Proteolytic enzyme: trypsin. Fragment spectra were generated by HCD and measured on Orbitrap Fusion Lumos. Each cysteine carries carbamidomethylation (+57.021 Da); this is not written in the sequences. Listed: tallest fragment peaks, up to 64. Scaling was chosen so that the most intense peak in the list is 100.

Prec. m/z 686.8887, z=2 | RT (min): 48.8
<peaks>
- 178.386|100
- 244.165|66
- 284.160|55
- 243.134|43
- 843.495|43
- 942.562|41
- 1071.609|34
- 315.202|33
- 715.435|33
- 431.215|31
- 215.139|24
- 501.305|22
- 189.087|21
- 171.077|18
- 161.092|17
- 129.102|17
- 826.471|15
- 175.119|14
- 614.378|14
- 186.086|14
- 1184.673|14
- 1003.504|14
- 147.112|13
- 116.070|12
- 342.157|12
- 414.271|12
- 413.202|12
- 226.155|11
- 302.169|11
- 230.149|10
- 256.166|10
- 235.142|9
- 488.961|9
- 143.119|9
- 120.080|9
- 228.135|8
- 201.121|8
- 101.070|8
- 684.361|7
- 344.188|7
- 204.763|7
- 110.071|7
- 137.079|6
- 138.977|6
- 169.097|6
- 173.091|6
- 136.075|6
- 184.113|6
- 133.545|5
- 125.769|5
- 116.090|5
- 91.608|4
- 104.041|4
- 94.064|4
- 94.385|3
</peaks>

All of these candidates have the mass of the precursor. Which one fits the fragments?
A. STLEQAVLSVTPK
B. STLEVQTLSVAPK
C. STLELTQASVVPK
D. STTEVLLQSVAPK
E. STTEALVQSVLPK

B: STLEVQTLSVAPK. Matched fragment ions of the b and y series: 8 for A, 14 for B, 8 for C, 7 for D and 4 for E.

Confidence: very strong
Marked peaks: 101.070 (imm Q) | 129.102 (y1-H2O) | 147.112 (y1) | 161.092 (a2) | 169.097 (internal AP) | 171.077 (b2-H2O) | 189.087 (b2) | 215.139 (internal TL) | 226.155 (y2-H2O) | 228.135 (internal VQ) | 243.134 (internal LE) | 244.165 (y2) | 284.160 (b3-H2O) | 302.169 (b3) | 315.202 (y3) | 413.202 (b4-H2O) | 414.271 (y4) | 431.215 (b4) | 501.305 (y5) | 614.378 (y6) | 715.435 (y7) | 826.471 (y8-NH3) | 843.495 (y8) | 942.562 (y9) | 1071.609 (y10) | 1184.673 (y11)